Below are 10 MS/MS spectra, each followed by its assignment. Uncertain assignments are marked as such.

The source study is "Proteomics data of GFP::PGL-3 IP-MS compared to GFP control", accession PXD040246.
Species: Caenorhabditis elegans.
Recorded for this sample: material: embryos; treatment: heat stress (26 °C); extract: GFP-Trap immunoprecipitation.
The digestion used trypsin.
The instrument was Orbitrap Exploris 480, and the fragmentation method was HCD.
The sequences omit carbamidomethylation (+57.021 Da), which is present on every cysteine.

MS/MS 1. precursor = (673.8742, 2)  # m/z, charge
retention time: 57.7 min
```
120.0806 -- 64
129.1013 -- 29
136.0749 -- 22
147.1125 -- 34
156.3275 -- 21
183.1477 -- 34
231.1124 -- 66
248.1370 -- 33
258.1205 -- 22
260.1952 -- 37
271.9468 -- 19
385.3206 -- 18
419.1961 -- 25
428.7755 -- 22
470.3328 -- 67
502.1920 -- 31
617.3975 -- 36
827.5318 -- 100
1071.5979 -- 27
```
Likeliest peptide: QFEDPIFPIIK
P(correct): 0.95
Calculated mass: 1345.7282 Da
Bond coverage: 6 of 10
Peak assignments: 147.1125 [y1+ +K], 260.1952 [y2+ +I], 470.3328 [y4+ +PI], 617.3975 [y5+ +F], 827.5318 [y7+ +PI], 1071.5979 [y9+ +ED], 129.1013 [y1-H2O+], 258.1205 [b2-H2O+], 502.1920 [b4-H2O+], 248.1370 [a2+], 120.0806 [imm F]

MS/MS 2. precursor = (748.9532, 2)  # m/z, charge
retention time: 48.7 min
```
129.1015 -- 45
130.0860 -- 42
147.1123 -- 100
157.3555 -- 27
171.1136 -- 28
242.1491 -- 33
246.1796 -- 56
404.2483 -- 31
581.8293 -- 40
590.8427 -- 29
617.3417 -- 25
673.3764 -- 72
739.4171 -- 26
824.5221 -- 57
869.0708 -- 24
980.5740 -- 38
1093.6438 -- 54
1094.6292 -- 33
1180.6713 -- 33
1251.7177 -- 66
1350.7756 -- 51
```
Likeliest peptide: no confident match

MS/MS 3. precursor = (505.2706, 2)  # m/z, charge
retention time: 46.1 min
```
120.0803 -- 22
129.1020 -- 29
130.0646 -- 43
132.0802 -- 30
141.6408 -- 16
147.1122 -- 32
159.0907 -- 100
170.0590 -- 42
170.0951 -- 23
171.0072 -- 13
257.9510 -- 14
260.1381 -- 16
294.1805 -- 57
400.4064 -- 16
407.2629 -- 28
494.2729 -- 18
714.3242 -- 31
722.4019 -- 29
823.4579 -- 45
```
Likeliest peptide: WTDSLIFK
P(correct): 0.95
Calculated mass: 1008.5280 Da
Bond coverage: 5 of 7
Peak assignments: 147.1122 [y1+ +K], 294.1805 [y2+ +F], 407.2629 [y3+ +I], 722.4019 [y6+ +DSL], 823.4579 [y7+ +T], 129.1020 [y1-H2O+], 260.1381 [a2+], 120.0803 [imm F], 159.0907 [imm W]

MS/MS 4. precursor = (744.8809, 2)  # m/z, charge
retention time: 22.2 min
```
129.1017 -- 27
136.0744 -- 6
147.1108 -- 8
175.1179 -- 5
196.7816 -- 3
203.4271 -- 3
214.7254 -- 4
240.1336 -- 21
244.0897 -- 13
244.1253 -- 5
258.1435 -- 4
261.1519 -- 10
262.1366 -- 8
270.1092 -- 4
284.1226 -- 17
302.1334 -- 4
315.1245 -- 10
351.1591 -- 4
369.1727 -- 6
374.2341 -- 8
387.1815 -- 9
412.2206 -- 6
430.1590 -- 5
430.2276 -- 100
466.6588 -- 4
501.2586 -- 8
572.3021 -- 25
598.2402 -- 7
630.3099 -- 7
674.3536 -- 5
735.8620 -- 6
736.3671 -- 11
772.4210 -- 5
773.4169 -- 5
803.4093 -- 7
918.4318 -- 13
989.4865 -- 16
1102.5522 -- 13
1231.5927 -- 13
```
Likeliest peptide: EKELADTNDVLNK
P(correct): 0.98
Calculated mass: 1487.7468 Da
Bond coverage: 8 of 12
Peak assignments: 147.1108 [y1+ +K], 261.1519 [y2+ +N], 374.2341 [y3+ +L], 803.4093 [y7+], 918.4318 [y8+ +D], 989.4865 [y9+ +A], 1102.5522 [y10+ +L], 1231.5927 [y11+ +E], 258.1435 [b2+ +EK], 387.1815 [b3+ +E], 129.1017 [y1-H2O+], 244.1253 [y2-NH3+], 240.1336 [b2-H2O+], 369.1727 [b3-H2O+], 735.8620 [precursor-H2O++], 736.3671 [precursor-NH3++]

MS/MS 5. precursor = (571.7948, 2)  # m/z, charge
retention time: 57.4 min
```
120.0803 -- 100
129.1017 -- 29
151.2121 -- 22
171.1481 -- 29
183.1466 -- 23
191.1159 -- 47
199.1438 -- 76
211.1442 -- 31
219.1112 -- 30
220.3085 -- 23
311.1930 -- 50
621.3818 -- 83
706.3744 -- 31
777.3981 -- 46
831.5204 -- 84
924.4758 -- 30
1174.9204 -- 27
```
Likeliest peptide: AFFAMFPGVR
P(correct): 0.80
Peak assignments: 706.3744 [y6+], 777.3981 [y7+ +A], 924.4758 [y8+ +F], 219.1112 [b2+ +AF], 191.1159 [a2+], 120.0803 [imm F]

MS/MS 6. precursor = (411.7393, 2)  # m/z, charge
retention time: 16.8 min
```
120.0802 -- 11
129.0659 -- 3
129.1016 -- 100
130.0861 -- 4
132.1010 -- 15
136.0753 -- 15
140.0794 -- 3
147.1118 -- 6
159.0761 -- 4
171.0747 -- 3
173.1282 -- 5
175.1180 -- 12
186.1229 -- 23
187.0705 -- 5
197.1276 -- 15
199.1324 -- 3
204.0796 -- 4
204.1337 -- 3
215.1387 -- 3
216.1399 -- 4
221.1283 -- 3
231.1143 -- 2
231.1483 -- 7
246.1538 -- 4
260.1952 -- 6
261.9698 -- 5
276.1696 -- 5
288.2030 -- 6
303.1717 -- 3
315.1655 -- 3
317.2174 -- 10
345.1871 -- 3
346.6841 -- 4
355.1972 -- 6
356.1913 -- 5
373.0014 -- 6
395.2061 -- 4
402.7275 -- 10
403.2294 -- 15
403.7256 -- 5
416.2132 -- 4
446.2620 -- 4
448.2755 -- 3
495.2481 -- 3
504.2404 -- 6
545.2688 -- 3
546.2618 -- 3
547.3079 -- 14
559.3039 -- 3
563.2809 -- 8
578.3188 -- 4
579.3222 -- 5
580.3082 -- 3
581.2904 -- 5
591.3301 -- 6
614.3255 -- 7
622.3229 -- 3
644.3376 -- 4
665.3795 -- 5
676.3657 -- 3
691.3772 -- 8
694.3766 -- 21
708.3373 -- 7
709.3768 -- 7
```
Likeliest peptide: KFTEGKL
P(correct): 0.95
Calculated mass: 821.4647 Da
Bond coverage: 6 of 6
Peak assignments: 132.1010 [y1+ +L], 260.1952 [y2+ +K], 317.2174 [y3+ +G], 446.2620 [y4+ +E], 547.3079 [y5+ +T], 694.3766 [y6+ +F], 276.1696 [b2+ +KF], 563.2809 [b5+ +TEG], 691.3772 [b6+ +K], 676.3657 [y6-H2O+], 545.2688 [b5-H2O+], 546.2618 [b5-NH3+], 402.7275 [precursor-H2O++], 403.2294 [precursor-NH3++], 315.1655 [internal-EGK], 416.2132 [internal-TEGK], 120.0802 [imm F]

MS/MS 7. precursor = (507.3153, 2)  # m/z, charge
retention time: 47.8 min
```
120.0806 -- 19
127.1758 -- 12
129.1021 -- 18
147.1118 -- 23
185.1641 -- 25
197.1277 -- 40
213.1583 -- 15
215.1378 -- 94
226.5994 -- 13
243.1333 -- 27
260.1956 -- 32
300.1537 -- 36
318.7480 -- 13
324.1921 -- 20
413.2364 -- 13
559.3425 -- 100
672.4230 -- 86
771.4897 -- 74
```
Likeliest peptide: EIVLGEIIK
P(correct): 0.95
Calculated mass: 1012.6168 Da
Bond coverage: 5 of 8
Peak assignments: 147.1118 [y1+ +K], 260.1956 [y2+ +I], 559.3425 [y5+ +GEI], 672.4230 [y6+ +L], 771.4897 [y7+ +V], 243.1333 [b2+ +EI], 129.1021 [y1-H2O+], 324.1921 [b3-H2O+], 215.1378 [a2+], 185.1641 [internal-IV-CO], 213.1583 [internal-IV], 300.1537 [internal-LGE], 413.2364 [internal-LGEI]

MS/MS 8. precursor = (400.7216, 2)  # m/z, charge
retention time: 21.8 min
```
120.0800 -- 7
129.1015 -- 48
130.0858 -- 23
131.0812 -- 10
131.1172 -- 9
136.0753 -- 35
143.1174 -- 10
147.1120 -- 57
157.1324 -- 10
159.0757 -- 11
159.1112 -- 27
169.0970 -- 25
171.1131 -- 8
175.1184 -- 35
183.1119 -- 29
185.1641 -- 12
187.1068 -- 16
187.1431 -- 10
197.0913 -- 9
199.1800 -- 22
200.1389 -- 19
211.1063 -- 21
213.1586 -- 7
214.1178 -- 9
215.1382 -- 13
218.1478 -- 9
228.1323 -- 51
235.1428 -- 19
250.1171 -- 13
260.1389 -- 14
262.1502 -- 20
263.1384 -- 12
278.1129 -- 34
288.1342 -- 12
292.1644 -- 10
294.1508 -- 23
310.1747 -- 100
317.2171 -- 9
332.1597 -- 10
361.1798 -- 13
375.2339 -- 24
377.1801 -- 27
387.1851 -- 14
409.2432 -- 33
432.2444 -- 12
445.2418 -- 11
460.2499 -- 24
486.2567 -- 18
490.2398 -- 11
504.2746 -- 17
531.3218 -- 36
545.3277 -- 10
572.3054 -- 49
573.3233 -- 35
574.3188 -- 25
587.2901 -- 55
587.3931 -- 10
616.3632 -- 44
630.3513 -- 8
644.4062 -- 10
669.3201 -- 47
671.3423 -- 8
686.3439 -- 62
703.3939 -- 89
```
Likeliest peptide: no confident match

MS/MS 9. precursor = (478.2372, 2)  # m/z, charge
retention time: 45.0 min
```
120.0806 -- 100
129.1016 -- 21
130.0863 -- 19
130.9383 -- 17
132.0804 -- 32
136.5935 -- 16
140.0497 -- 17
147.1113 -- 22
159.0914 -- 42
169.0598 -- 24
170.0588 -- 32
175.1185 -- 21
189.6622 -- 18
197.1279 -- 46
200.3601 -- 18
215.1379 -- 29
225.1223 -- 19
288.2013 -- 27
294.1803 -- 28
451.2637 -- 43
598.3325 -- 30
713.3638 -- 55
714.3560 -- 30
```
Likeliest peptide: none found

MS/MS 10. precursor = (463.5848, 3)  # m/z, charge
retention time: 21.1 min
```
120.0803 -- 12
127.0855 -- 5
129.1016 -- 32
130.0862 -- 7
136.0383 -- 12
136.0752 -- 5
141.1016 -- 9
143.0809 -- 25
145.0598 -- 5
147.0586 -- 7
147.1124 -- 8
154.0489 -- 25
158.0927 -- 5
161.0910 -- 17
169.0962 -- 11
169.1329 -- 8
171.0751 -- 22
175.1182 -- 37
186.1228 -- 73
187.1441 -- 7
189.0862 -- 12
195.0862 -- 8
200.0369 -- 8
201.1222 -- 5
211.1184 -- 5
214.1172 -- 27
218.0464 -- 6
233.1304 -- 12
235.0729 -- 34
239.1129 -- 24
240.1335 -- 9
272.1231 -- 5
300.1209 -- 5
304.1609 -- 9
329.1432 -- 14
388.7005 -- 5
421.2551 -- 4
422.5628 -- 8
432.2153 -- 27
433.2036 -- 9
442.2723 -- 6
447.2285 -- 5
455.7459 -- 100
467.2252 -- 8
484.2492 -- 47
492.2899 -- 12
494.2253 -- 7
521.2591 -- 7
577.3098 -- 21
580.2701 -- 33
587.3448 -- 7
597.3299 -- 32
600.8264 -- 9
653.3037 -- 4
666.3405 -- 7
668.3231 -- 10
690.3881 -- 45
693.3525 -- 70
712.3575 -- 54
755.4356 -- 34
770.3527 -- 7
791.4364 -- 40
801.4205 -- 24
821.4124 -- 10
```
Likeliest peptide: STTSEKPAADLIR
P(correct): 0.80
Peak assignments: 175.1182 [y1+ +R], 587.3448 [y5+], 755.4356 [y7+ +PA], 442.2723 [y8++ +K], 600.8264 [y11++ +TSE], 189.0862 [b2+ +ST], 158.0927 [y1-NH3+], 171.0751 [b2-H2O+], 272.1231 [b3-H2O+], 161.0910 [a2+]